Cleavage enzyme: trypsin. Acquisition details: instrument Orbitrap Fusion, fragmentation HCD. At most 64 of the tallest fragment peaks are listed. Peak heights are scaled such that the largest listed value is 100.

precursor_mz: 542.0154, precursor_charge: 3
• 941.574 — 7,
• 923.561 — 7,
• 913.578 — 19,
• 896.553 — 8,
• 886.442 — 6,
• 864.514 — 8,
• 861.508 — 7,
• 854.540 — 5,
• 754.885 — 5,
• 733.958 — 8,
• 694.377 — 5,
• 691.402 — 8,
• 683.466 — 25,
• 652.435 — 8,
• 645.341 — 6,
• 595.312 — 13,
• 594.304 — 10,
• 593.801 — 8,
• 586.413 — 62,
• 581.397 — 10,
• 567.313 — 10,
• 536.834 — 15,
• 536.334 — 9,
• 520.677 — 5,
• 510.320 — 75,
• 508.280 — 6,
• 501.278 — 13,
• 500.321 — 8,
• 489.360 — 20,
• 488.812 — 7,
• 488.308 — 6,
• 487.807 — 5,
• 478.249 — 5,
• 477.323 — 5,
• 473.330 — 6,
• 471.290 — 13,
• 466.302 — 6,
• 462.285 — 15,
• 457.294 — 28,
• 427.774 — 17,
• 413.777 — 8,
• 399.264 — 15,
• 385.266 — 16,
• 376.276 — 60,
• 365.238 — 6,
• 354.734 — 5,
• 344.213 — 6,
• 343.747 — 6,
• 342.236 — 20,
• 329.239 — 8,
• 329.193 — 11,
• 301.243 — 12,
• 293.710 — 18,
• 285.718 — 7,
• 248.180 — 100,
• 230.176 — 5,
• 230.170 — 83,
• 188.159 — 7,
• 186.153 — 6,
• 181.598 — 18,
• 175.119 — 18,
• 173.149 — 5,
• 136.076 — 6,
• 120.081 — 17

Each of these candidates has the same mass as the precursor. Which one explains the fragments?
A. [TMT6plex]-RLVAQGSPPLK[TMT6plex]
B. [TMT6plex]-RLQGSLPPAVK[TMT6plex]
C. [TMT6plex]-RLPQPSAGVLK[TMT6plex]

Choose A, [TMT6plex]-RLVAQGSPPLK[TMT6plex].

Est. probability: 0.99
What each peak is: tag ion 230.170; y(3)++ 293.710; y(4)++ 342.236; y(1) 376.276; b(5)++ 399.264; b(6)++ 427.774; b(7)-H2O++ 462.285; b(7)++ 471.290; y(2) 489.360; b(3)-NH3 581.397; y(3) 586.413; b(4)-NH3 652.435; y(4) 683.466; b(6) 854.540; a(7) 913.578; b(7)-H2O 923.561; b(7) 941.574